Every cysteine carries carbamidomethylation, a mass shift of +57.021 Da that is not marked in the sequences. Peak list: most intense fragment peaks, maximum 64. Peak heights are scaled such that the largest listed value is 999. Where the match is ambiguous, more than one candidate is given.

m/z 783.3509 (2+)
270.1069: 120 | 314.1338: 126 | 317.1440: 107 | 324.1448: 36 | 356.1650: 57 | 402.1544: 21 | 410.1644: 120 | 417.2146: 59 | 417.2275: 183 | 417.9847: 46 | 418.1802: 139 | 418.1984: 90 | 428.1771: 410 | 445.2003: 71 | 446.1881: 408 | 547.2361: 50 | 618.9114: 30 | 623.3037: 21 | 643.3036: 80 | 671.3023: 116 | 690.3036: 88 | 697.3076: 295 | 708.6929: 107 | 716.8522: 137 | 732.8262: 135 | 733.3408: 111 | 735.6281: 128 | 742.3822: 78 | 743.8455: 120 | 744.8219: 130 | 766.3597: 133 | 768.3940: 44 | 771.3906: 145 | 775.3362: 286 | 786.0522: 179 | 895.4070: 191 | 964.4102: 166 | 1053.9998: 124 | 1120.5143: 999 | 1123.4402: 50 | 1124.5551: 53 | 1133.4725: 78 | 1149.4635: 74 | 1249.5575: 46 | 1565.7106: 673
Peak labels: 417.21 = y3 +QNR; 766.36 = y5 +YW; 895.41 = y6 +E; 1120.51 = y9 +PGA; 1249.56 = y10 +Q(deam); 697.31 = y12++ +SG; 732.83 = y13++ +A; 317.14 = b4; 446.19 = b5 +Q(deam); 671.30 = b8 +PGA; 428.18 = b5-H2O; 643.30 = a8
Top hit: TASGQ(deam)PGAEYWQNR 99%
Monoisotopic mass: 1564.6906 Da
Mass error: -2.2 ppm
Share of listed intensity explained: 43%
Backbone bonds with an ion: 7 of 13
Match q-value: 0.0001
From protein: Peptidase M1 membrane alanine aminopeptidase domain-containing protein (SAMN05444388_104142, A0A1M5MDU4)
Taxon: Flavobacterium johnsoniae
Residues the ladder does not order: S3-G4, P6-A8, Y10-W11, Q12-R14

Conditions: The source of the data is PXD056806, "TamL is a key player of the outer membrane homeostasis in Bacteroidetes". The sample analysed here came from Flavobacterium johnsoniae. Sample details: medium: CYE medium. Protein cleavage by trypsin. The experiment used timsTOF Pro as its mass spectrometer.